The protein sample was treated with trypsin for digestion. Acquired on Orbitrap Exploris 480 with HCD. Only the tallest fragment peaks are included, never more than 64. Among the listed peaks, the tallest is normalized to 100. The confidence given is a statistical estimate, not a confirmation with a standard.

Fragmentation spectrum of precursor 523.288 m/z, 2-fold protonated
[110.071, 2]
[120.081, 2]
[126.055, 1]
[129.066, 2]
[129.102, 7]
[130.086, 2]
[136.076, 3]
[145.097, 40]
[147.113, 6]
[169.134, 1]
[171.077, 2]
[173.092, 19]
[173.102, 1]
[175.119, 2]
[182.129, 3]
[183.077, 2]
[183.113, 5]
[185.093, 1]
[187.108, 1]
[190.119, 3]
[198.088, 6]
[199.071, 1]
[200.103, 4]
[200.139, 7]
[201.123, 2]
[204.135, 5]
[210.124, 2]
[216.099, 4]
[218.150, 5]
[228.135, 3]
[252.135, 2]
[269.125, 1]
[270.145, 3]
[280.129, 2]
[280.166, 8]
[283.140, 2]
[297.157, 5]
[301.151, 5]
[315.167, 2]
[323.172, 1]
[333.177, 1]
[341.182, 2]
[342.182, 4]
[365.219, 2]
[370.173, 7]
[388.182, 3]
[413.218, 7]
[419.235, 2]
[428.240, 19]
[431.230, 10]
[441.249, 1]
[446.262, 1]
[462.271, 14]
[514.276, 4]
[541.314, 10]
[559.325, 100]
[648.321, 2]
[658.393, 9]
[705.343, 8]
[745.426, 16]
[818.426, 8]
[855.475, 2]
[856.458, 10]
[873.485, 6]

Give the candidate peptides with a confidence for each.
- TAQSVPPFAK: 99%

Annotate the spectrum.
147.113 y1 | 218.150 y2 | 365.219 y3 | 462.271 y4 | 559.325 y5 | 280.166 y5^2 | 658.393 y6 | 745.426 y7 | 873.485 y8 | 173.092 b2 | 301.151 b3 | 388.182 b4 | 129.102 y1-H2O | 130.086 y1-NH3 | 200.139 y2-H2O | 201.123 y2-NH3 | 855.475 y8-H2O | 856.458 y8-NH3 | 428.240 y8-H2O^2 | 283.140 b3-H2O | 370.173 b4-H2O | 145.097 a2 | 187.108 int. SV | 198.088 int. QS-H2O | 200.103 int. AQ | 216.099 int. QS | 297.157 int. QSV-H2O | 315.167 int. QSV | 342.182 int. PPF | 413.218 int. PPFA | 441.249 int. VPPF | 120.081 imm(F)